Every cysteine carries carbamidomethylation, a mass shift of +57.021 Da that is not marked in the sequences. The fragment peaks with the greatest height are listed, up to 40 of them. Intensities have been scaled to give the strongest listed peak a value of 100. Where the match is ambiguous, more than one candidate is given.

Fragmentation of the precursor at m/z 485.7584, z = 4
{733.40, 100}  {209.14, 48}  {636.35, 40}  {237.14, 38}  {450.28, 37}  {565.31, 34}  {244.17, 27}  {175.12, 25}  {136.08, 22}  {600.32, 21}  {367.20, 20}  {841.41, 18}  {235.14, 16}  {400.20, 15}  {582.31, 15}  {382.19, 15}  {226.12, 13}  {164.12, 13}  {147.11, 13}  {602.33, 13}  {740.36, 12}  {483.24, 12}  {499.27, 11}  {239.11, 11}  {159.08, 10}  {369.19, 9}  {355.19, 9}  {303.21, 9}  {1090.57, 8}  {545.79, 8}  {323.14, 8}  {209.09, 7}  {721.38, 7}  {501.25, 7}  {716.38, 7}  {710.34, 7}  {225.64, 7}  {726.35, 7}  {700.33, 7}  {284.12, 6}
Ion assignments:
y1 +R 175.12
y2 +K 303.21
y3 +F 450.28
y3^2+ 225.64
y4 +D 565.31
y5 +A 636.35
y6 +P 733.40
y6^2+ 367.20
y9 +DNK 1090.57
y9^2+ 545.79
y10^2+ +I 602.33
y12^2+ +TH 721.38
b2 +HV 237.14
b3 +Y 400.20
b4 +V 499.27
b5 +T 600.32
b6^2+ +H 369.19
b8^2+ +ID 483.24
y6-NH3 716.38
b3-H2O 382.19
b5-H2O 582.31
a2 209.14
internal TH 239.11
internal PAD 284.12
internal YVTH 501.25
imm(Y) 136.08
Assignment: HVYVTHIDNKPADFKR
Posterior probability: 0.99
Lower-ranked matches: -
Modifications: none
Calculated monoisotopic mass: 1939.0064 Da
Error: -1.0 ppm
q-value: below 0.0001
Protein match: Uncharacterized protein (FUG_LOCUS356340, A0A2H3FGB4)
Location: 45-60
Species: Gibberella zeae
Order not shown by the fragments: H1-V2, N9-K10

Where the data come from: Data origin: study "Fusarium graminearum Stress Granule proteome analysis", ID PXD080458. The sample was taken from Fusarium graminearum. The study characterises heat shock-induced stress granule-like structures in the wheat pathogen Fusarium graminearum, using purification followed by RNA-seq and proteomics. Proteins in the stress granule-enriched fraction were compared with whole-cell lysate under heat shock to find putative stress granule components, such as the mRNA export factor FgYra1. Conditions of this sample: extract: stress granule-enriched fraction. Digestion was done with trypsin. Spectrometer: Q Exactive.